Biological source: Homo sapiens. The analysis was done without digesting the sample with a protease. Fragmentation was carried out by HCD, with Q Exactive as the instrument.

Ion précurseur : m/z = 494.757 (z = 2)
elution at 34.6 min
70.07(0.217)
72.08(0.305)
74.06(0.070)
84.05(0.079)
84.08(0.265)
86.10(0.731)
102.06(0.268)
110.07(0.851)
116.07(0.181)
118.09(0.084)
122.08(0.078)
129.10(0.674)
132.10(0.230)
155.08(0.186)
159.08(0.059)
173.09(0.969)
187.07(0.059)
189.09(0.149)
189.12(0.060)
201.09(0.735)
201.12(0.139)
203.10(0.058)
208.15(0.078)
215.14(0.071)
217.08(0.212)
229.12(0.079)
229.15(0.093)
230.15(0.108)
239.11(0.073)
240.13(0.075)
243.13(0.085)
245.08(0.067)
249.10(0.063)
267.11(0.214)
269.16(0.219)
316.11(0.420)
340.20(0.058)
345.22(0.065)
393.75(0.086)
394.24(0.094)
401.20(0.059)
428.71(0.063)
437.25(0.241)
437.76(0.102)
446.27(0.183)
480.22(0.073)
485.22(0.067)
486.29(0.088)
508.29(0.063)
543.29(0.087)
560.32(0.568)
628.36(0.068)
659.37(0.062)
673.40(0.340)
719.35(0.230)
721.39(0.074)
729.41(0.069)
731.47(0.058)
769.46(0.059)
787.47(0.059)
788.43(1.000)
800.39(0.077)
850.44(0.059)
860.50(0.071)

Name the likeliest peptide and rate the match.
AEDLNTRVA (0.99)

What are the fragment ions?
189.12 (y_2), 345.22 (y_3), 446.27 (y_4), 560.32 (y_5), 673.40 (y_6), 788.43 (y_7), 201.09 (b_2), 316.11 (b_3), 800.39 (b_7), 543.29 (y_5-NH3), 173.09 (a_2), 201.12 (internal DL-CO), 217.08 (internal ED-CO), 229.12 (internal DL), 245.08 (internal ED), 72.08 (imm V), 74.06 (imm T), 84.05 (imm E-H2O), 86.10 (imm L/I), 102.06 (imm E)

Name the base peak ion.
The peak at m/z 788.43 belongs to y_7, i.e. the last 7 residues (DLNTRVA), charge 1+.